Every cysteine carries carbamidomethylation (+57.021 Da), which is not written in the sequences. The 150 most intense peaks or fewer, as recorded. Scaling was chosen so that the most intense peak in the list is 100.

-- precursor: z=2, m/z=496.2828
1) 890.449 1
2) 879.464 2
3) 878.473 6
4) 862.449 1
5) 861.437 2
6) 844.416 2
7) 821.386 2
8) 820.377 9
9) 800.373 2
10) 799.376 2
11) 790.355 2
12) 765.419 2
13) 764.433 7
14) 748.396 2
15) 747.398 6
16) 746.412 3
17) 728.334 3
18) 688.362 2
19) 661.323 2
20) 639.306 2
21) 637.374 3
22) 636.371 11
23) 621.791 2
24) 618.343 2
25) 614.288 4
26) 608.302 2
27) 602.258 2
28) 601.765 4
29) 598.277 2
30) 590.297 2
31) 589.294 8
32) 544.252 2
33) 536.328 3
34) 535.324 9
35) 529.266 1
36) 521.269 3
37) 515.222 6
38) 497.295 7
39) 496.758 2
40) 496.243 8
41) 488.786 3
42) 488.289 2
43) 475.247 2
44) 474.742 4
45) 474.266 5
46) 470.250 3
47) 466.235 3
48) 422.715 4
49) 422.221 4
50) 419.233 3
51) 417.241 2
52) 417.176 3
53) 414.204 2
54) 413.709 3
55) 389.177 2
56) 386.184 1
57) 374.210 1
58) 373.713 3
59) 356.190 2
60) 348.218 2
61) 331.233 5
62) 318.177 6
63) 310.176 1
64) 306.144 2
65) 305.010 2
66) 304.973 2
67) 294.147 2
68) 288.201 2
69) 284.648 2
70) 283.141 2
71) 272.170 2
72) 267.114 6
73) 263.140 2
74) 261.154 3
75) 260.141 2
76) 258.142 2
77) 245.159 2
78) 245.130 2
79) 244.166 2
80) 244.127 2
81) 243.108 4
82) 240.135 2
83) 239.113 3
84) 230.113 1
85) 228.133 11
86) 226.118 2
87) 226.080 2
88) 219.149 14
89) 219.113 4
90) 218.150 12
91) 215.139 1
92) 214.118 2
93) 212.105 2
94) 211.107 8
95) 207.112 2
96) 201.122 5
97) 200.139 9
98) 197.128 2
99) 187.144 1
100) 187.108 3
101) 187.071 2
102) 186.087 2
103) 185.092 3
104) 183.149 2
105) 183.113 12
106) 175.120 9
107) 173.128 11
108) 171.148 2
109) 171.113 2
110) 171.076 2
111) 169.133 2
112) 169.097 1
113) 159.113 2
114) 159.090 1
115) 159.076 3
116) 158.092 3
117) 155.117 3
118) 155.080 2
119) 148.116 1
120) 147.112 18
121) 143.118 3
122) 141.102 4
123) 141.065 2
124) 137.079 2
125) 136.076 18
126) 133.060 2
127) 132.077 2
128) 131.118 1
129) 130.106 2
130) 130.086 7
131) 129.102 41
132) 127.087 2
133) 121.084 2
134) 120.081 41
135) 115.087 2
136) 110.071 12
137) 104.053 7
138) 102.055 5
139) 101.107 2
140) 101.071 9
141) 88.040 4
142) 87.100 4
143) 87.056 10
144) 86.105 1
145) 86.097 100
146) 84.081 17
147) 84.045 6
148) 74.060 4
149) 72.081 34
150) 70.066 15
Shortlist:
#1 LNQTGFLAK [0.99]
PTMs: none
Mass error: +1.2 ppm
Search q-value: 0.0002
Residues whose order the peaks leave open: G5-F6
Annotation: 74.060 [imm(T)], 84.045 [imm(Q-NH3)], 84.081 [imm(K-NH3)], 86.097 [imm(L/I)], 87.056 [imm(N)], 87.100 [imm(L/I) isotope], 101.071 [imm(Q)], 101.107 [imm(K)], 120.081 [imm(F)], 121.084 [imm(F) isotope], 129.102 [y1-H2O], 130.086 [y1-NH3], 130.106 [y1-H2O isotope], 147.112 [y1], 148.116 [y1 isotope], 200.139 [a2], 201.122 [y2-NH3], 211.107 [b2-NH3], 218.150 [y2], 228.133 [b2], 306.144 [internal-TGF], 310.176 [y6-NH3 2+], 331.233 [y3], 356.190 [b3], 373.713 [y7-H2O 2+], 535.324 [y5], 536.328 [y5 isotope], 636.371 [y6], 637.374 [y6 isotope], 661.323 [b6], 746.412 [y7-H2O], 747.398 [y7-NH3], 748.396 [y7-NH3 isotope], 764.433 [y7], 861.437 [y8-NH3], 878.473 [y8]

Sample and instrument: The digesting enzyme was trypsin. Data were collected with HCD fragmentation on Q Exactive HF-X.